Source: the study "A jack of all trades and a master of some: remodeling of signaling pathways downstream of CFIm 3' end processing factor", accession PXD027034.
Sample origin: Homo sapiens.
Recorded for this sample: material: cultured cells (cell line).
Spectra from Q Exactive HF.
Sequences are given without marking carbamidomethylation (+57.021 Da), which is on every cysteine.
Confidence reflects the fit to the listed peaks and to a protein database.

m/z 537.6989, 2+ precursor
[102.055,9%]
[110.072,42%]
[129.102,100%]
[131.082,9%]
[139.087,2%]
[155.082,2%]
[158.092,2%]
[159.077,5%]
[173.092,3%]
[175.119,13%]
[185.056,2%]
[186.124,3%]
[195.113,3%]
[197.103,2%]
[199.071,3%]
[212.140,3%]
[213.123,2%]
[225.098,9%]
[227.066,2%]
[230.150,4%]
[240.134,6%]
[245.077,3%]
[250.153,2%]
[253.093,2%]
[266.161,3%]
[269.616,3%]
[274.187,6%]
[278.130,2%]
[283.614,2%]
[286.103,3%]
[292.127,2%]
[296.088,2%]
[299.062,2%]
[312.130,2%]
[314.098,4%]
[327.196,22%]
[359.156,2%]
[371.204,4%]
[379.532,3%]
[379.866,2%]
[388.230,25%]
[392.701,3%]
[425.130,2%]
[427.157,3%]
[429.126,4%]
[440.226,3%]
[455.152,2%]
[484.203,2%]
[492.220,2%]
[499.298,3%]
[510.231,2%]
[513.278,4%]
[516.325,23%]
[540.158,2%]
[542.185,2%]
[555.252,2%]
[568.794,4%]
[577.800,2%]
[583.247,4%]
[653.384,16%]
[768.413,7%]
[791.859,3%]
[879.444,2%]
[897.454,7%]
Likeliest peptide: unknown
Precursor neutral mass: 1073.383 Da